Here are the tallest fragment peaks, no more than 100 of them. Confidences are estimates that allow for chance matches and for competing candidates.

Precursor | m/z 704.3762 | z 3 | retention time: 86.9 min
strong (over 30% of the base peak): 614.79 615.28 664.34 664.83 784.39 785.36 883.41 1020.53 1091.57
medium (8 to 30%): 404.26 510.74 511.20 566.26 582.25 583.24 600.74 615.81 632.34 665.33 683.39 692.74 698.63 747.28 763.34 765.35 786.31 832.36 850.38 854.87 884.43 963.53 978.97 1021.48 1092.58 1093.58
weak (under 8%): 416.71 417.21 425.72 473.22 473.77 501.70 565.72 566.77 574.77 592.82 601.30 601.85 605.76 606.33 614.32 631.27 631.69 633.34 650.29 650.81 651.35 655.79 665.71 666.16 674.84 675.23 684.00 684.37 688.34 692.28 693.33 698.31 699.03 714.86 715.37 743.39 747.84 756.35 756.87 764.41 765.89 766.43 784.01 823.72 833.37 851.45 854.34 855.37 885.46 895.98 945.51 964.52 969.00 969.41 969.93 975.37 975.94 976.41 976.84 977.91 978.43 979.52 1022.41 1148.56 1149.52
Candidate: (+304.21)-VPMMSLQHVTTPYFR (0.99)
Mods: a TMTpro tag on the N-terminus | Elemental formula: C90[13C]7H152N22[15N]2O24S2 | Explained intensity: 63% | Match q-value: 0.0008 | Observed mass: 2110.107 Da | Stretches of unproven order: P2-M3, P12-F14
What each peak is: 404.26 (b1) | 510.74 (y8^2+) | 574.77 (y9^2+) | 582.25 (y4) | 583.24 (y4 iso1) | 614.79 (b8^2+) | 631.27 (y10^2+) | 632.34 (b3) | 633.34 (b3 iso1) | 664.34 (b9^2+) | 674.84 (y11^2+) | 683.39 (y5) | 698.63 (precursor-18^3+) | 763.34 (b4) | 764.41 (b4 iso1) | 765.35 (b11^2+) | 784.39 (y6) | 785.36 (y6 iso1) | 832.36 (b5-18) | 833.37 (b5-18 iso1) | 850.38 (b5) | 851.45 (b5 iso1) | 854.87 (y14^2+) | 883.41 (y7) | 884.43 (y7 iso1) | 945.51 (b6-18) | 963.53 (b6) | 964.52 (b6 iso1) | 969.00 (b14^2+) | 1020.53 (y8) | 1021.48 (y8 iso1) | 1091.57 (b7) | 1092.58 (b7 iso1) | 1148.56 (y9) | 1149.52 (y9 iso1)

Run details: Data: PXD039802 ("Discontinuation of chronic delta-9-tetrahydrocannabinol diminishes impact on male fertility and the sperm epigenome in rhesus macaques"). The sample comes from Macaca mulatta. Recorded for this sample: run type: fraction series; material: seminal fluid; mixed conditions: pre-THC, moderate THC, heavy THC and post-discontinuation samples plus pooled reference. The protease here was trypsin. Mass spectrometer used: Orbitrap Fusion. Expect fragment mass errors of up to 0.5 m/z.